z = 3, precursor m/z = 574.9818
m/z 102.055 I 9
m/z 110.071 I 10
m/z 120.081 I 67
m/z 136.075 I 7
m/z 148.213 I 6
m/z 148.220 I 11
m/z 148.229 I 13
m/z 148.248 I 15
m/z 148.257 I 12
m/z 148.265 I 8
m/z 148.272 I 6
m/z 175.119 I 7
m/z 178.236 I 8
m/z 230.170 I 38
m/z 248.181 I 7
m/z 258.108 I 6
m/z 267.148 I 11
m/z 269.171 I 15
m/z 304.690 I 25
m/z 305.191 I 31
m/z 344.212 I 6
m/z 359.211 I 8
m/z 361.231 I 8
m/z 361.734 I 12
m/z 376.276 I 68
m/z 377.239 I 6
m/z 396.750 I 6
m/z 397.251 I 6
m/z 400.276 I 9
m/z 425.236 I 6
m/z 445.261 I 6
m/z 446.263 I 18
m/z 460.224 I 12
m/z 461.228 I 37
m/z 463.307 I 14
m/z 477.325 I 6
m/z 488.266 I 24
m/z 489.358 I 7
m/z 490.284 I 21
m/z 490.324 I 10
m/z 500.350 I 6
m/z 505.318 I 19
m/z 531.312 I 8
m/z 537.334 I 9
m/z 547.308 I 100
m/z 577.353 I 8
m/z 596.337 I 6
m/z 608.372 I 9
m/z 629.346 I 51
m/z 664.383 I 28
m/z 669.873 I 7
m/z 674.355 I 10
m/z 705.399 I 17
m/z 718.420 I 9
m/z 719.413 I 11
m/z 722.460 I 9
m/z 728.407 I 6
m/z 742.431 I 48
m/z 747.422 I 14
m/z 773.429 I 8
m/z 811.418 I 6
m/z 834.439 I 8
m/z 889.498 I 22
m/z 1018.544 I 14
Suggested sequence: [+229.1629]-NIGDLFEEAEK[+229.1629]
Confidence: 0.99
Also possible: none found
Precursor mass error: -0.3 ppm
Backbone bonds with an ion: 7 of 10
Source protein: Laminin subunit beta 1 (LAMB1, A0ABI7X5Y1)
Position in protein: 1245-1255
Species: Felis catus
Precursor neutral mass: 1721.924 Da
Order not fixed by the main ion series: I2-D4, E8-A9
What each peak is:
* 102.055 = imm. E
* 120.081 = imm. F
* 230.170 = whole tag
* 344.212 = b1
* 376.276 = y1
* 505.318 = y2
* 629.346 = b4
* 705.399 = y4
* 742.431 = b5
* 834.439 = y5
* 889.498 = b6
* 1018.544 = b7

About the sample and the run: Sample: Felis catus. The sample: material: kidney medulla. The peptides result from digestion with trypsin. Measurements were performed with Orbitrap Fusion Lumos as the instrument.